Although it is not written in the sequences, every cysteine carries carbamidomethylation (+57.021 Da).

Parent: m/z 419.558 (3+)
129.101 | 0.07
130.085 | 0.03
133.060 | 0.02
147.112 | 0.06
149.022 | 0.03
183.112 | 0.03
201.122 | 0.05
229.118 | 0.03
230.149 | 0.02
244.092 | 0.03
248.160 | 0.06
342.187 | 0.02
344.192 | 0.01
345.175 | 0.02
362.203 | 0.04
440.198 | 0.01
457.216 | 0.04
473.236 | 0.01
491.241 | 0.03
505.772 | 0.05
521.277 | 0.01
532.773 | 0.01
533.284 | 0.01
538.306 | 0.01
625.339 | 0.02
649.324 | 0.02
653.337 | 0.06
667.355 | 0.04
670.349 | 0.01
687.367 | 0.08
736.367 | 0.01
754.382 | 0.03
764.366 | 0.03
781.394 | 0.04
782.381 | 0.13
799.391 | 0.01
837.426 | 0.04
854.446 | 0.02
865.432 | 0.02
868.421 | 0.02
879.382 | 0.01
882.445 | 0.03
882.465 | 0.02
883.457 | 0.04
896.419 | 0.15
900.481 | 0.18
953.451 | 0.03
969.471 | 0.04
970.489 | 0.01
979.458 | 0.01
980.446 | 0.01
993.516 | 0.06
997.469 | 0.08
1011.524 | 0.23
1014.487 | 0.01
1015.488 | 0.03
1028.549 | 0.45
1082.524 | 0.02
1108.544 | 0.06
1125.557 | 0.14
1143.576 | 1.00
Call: IDQGRPVENTK (prob. 0.99)
Chemical formula: C52H89N17O19 | Monoisotopic mass: 1255.6521 Da | Explained intensity: 70% | Backbone bonds with an ion: 9 of 10 | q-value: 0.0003 | Source protein: FI01544p (Rab1, O18332) | Protein's organism: Drosophila melanogaster
Ions assigned:
1143.576: y10
1028.549: y9
1011.524: y9-NH3
900.481: y8
1125.557: y10-H2O
687.367: y6
129.101: y1-H2O
147.112: y1
248.160: y2
201.122: a2
505.772: y9-H2O++
667.355: b6
457.216: int(DQGR)
883.457: y8-NH3
362.203: y3
491.241: y4
229.118: b2
244.092: int(DQ)
130.085: y1-NH3
342.187: int(QGR)
230.149: y2-H2O
345.175: y3-NH3
670.349: y6-NH3
344.192: y6++
473.236: y4-H2O

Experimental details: Taxonomy: Drosophila melanogaster. Conditions of this sample: strain: S2 cells; material: nuclear extract; extract: immunoprecipitation eluate. The enzyme used for digestion was trypsin. Note that the instrument was Orbitrap Fusion Lumos.